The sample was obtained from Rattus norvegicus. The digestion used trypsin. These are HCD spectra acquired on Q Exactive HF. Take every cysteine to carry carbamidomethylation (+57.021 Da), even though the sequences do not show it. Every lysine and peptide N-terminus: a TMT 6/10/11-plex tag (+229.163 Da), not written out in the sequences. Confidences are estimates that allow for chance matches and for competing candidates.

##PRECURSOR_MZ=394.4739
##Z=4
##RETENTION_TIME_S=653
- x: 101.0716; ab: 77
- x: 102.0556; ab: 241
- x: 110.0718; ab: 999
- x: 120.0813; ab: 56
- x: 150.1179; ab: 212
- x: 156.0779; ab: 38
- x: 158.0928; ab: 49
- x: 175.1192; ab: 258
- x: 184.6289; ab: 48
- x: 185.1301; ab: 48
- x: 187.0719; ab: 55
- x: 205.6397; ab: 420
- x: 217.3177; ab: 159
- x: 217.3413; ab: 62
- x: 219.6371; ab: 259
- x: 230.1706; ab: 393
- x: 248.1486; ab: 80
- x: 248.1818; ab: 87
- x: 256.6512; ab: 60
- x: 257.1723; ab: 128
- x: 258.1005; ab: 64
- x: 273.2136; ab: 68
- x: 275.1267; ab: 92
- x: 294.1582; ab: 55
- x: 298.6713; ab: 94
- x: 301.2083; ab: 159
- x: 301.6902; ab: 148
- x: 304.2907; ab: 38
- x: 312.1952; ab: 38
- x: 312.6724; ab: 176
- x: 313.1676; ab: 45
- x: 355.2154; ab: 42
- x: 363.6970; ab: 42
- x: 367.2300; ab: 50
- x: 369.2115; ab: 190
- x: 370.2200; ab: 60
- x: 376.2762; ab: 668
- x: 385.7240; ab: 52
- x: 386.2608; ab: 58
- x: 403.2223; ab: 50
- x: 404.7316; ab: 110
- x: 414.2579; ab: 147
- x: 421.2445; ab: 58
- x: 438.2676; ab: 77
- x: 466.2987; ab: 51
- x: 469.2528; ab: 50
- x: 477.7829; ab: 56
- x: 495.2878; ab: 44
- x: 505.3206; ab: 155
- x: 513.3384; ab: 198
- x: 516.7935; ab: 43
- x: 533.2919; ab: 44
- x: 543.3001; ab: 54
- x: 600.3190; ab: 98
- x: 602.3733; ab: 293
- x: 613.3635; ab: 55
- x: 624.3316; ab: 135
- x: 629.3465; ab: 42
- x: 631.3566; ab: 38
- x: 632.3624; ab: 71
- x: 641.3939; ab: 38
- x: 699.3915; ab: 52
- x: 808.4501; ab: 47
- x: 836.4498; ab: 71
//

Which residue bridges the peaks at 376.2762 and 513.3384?
The two peaks differ by 137.0622; this matches histidine (H), residue mass 137.0589.

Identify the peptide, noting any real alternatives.
M(+15.99)PFLEAAGHK (high)

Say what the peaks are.
E immonium at 102.0556; H immonium at 110.0718; F immonium at 120.0813; whole tag at 230.1706; y2^2+ at 257.1723; y1 at 376.2762; y6^2+ at 421.2445; y7^2+ at 477.7829; y2 at 513.3384; b9^2+ at 600.3190; y4 at 641.3939

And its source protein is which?
Carbohydrate sulfotransferase 2 (rCG_25901, A6I254), residues 536 to 545; number of other genes with the same peptide: 1.